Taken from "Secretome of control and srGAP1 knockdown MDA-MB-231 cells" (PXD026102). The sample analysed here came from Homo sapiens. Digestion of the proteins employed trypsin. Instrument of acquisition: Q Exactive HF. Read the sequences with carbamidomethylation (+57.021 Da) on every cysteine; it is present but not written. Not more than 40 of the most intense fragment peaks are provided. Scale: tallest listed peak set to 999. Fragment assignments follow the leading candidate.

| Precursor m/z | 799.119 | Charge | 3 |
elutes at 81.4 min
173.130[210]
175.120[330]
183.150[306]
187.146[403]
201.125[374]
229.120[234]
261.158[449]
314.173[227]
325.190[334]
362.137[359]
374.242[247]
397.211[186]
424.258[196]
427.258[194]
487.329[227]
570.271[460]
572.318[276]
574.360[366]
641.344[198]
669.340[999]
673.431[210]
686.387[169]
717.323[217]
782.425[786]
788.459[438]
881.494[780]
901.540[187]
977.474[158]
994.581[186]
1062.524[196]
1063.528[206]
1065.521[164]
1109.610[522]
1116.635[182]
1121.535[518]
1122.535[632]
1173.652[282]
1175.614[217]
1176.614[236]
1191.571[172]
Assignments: 261.158 -> y2 +NK, 374.242 -> y3 +L, 487.329 -> y4 +L, 574.360 -> y5 +S, 673.431 -> y6 +V, 788.459 -> y7 +D, 901.540 -> y8 +L, 1116.635 -> y11 +GGT, 1173.652 -> y12 +G, 570.271 -> b5, 669.340 -> b6 +V, 782.425 -> b7 +L, 881.494 -> b8 +V, 994.581 -> b9 +I, 1109.610 -> b10 +D, 641.344 -> a6, 173.130 -> int. SL-CO, 201.125 -> int. SL, 229.120 -> int. ID
ID: ADVFHVLVIDLGGGTLDVSLLNK
Reliability: very high, 99%
Share of listed intensity explained: 56%
Cleavages seen: 15 of 22
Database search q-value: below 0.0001
Protein match: Heat shock 70 kDa protein 13 (HSPA13, P48723)
Location: 216-238